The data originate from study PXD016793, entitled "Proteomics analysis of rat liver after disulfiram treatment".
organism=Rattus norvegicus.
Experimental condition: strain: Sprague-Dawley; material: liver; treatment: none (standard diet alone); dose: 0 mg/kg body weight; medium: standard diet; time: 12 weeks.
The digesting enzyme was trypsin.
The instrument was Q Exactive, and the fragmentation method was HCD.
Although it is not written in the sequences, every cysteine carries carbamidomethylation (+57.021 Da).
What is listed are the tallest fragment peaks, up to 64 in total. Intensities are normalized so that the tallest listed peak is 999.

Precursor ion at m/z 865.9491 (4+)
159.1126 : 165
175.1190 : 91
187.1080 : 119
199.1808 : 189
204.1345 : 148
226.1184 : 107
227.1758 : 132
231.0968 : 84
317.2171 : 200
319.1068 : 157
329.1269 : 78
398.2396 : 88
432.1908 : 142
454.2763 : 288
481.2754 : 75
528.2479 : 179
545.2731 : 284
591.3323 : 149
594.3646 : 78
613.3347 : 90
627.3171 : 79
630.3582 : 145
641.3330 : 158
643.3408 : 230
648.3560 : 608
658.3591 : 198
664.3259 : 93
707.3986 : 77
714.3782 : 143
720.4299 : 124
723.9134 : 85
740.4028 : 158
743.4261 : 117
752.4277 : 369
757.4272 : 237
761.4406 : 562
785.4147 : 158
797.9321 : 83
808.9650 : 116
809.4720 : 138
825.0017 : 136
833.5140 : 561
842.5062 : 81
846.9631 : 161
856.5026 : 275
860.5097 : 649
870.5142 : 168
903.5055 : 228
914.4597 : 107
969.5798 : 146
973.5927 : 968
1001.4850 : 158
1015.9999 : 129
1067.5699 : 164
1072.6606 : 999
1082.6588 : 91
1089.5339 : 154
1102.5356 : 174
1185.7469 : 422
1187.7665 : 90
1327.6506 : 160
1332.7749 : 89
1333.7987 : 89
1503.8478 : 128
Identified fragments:
y1 175.1190
y5 643.3408
y12 2+ 664.3259
y6 714.3782
b7-H2O 743.4261
y7 785.4147
b15 2+ 846.9631
b16 2+ 903.5055
y8 914.4597
y9 1001.4850
b19 2+ 1067.5699
y10 1102.5356
y12 1327.6506
Assignment: KVAVEPHPELHVWAVLPCAPQTSEAAPLEER
P(correct): 0.90
Modified residues: only the fixed ones; Calculated mass: 3459.7609 Da; Precursor error: +1.8 ppm; Intensity explained: 15%; Bonds covered: 10 of 30; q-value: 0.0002; Taxon: Rattus norvegicus; Measured neutral mass: 3459.767 Da; Order not fixed by the main ion series: K1-V15, P17-A19, P20-Q21, P27-E30
Probably mixed in: LLGNM[Oxidation]IVIVLGHHLGK (2+), giving y2 204.1345, b2 227.1758, y3 317.2171, b4 398.2396, y4 454.2763, b5 545.2731, y5 591.3323, y6 648.3560, b6 658.3591, b7 757.4272, y7 761.4406, y8 860.5097, b8 870.5142, b9 969.5798, y9 973.5927, y10 1072.6606, b10 1082.6588, y11 1185.7469, y12 1332.7749, y14 1503.8478